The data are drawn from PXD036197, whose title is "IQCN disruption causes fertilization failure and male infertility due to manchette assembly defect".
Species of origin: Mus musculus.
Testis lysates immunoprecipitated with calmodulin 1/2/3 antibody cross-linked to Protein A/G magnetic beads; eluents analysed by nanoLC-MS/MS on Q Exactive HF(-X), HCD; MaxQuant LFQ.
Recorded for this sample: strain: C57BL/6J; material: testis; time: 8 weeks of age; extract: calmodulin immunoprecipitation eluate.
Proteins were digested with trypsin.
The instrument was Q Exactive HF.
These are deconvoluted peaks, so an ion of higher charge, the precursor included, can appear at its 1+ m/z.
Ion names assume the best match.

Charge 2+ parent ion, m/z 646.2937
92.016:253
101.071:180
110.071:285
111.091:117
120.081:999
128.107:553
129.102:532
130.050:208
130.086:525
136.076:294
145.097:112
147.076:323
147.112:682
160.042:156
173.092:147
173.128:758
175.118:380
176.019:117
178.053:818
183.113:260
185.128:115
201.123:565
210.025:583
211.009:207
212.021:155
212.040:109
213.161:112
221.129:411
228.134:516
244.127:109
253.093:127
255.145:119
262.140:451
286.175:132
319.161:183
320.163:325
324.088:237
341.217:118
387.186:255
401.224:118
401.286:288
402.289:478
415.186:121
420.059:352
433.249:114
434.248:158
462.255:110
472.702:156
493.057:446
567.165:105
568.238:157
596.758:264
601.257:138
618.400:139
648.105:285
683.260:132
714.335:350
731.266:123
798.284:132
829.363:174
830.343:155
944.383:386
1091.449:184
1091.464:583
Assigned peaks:
| m/z | ion |
|---|---|
| 147.112 | y1 |
| 714.335 | y6 |
| 829.363 | y7 |
| 415.186 | y7(2+) |
| 129.102 | y1-18 |
| 130.086 | y1-17 |
| 136.076 | Imm-Y |
Candidate peptides:
- KYNGDSSEYTK - 90%
Chemical formula: C55H82N14O22; Mass error: +0.0 ppm; Share of listed intensity explained: 15%; Bond coverage: 3 of 10